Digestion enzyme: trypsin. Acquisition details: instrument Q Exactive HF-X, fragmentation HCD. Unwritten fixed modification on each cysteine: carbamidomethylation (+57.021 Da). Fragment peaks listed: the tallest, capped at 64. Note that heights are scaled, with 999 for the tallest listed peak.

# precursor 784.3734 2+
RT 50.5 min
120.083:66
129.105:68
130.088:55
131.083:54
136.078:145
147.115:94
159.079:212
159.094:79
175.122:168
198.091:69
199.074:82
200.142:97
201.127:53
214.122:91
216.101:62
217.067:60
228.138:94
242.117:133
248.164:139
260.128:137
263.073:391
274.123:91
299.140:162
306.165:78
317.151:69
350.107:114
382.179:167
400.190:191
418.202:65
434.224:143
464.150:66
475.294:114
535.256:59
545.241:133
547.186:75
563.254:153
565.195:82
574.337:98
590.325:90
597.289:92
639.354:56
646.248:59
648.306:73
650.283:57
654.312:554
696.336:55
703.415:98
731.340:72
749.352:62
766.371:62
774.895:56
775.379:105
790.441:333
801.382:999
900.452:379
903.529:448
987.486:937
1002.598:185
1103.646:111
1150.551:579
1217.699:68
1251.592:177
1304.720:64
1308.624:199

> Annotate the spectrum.
175.122 [y1 +R]; 306.165 [y2 +M]; 434.224 [y3 +Q]; 597.289 [y4 +Y]; 654.312 [y5 +G]; 801.382 [y6 +F]; 900.452 [y7 +V]; 987.486 [y8 +S]; 1150.551 [y9 +Y]; 1251.592 [y10 +T]; 1308.624 [y11 +G]; 159.079 [b2 +TG]; 260.128 [b3 +T]; 317.151 [b4 +G]; 418.202 [b5 +T]; 696.336 [y12-18^2]; 242.117 [b3-18]; 299.140 [b4-18]; 400.190 [b5-18]; 563.254 [b6-18]; 650.283 [b7-18]; 749.352 [b8-18]; 131.083 [a2]; 198.091 [int(GTG-18)]; 216.101 [int(GTG)]; 120.083 [imm F]; 136.078 [imm Y]

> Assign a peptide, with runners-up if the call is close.
  TGTGTYSVFGYQMR | 99%

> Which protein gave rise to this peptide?
Thymidylate synthase (thyA, A0A1D2KV23, Brochothrix thermosphacta), residues 27 to 40 (shared; other genes: 1).